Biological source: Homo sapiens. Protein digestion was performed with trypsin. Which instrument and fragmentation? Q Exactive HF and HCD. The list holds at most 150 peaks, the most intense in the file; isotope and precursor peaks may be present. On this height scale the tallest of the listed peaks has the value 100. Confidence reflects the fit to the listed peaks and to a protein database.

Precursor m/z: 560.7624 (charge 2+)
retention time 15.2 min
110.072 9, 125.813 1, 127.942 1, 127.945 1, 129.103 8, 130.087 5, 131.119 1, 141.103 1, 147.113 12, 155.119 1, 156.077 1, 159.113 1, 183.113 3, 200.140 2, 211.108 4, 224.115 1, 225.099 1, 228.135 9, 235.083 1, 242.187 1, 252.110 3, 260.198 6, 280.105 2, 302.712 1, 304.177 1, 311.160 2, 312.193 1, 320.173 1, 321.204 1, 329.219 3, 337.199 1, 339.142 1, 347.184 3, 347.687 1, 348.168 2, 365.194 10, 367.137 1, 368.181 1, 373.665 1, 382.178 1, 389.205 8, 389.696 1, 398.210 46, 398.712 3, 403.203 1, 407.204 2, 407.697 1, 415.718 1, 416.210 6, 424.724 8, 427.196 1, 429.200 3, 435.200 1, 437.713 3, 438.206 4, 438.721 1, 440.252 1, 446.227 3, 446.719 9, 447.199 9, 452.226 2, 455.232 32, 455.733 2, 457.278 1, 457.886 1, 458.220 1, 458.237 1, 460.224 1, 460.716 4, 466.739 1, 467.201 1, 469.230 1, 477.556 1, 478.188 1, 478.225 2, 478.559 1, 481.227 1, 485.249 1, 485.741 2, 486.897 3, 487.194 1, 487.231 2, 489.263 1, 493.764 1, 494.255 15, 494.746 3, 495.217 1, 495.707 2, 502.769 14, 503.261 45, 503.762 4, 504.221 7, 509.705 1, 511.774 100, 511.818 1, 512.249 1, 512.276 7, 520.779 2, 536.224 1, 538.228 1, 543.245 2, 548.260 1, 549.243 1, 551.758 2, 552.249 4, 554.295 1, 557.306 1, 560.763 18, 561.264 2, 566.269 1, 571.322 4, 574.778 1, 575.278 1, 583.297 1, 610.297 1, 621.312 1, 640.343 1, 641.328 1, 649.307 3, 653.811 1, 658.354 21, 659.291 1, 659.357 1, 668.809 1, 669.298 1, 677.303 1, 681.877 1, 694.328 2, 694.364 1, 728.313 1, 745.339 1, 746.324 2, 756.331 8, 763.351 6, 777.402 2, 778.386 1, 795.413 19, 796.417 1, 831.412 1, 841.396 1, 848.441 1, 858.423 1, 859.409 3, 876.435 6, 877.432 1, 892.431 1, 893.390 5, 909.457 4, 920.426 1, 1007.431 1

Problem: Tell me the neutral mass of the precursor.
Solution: The calculation (m/z − 1.00728) × 2 returns 1119.510 Da.

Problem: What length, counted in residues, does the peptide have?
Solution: Length: 9 residues.

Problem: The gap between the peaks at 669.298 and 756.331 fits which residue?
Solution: Taking the difference yields 87.033, in agreement with serine (S), residue mass 87.032.

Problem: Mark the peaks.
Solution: y1 = 147.11, y2 = 260.20, y3 = 427.20, y5 = 669.30, y6 = 756.33, y7 = 893.39, y7²⁺ = 447.20, y8 = 1007.43, y8²⁺ = 504.22, b2 = 228.14, b3 = 365.19, b4 = 452.23, b5 = 566.27, b6 = 694.33, y1-H2O = 129.10, y1-NH3 = 130.09, y2-H2O = 242.19, y3-H3PO4 = 329.22, y4-H3PO4 = 457.28, y4-NH3 = 538.23, y5-H3PO4 = 571.32, y6-H3PO4 = 658.35, y7-H3PO4 = 795.41, y7-H3PO4²⁺ = 398.21, y8-H3PO4 = 909.46, y8-H3PO4²⁺ = 455.23, y8-H2O²⁺ = 495.22, y8-NH3²⁺ = 495.71, b2-NH3 = 211.11, b3-H2O = 347.18, b3-NH3 = 348.17, b4-NH3 = 435.20, b5-H2O = 548.26, b5-NH3 = 549.24, b6-NH3 = 677.30, b7-H3PO4 = 763.35, b7-H3PO4²⁺ = 382.18, b8-H3PO4 = 876.44, a2 = 200.14, a3 = 337.20, precursor-H3PO4²⁺ = 511.77, precursor-H2O²⁺ = 551.76, precursor-NH3²⁺ = 552.25, precursor²⁺ = 560.76, int(NH-CO) = 224.12, int(HS) = 225.10, int(NH) = 252.11, int(NHS) = 339.14, int(HSNQ) = 467.20, imm. H = 110.07, y7-H3PO4²⁺ 13C = 398.71, y8-H3PO4²⁺ 13C = 455.73, precursor-H3PO4²⁺ 13C = 512.28, precursor²⁺ 13C = 561.26, y6-H3PO4 13C = 659.36, y7-H3PO4 13C = 796.42, b8-H3PO4 13C = 877.43

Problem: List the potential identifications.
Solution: INHSNQS[Phospho]IK (prob. 0.99)

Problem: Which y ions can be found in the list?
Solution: y1, y2, y3, y5, y6, y7 and y8.

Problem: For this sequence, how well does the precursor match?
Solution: The m/z calculates to 560.7610, so the error is +2.5 ppm.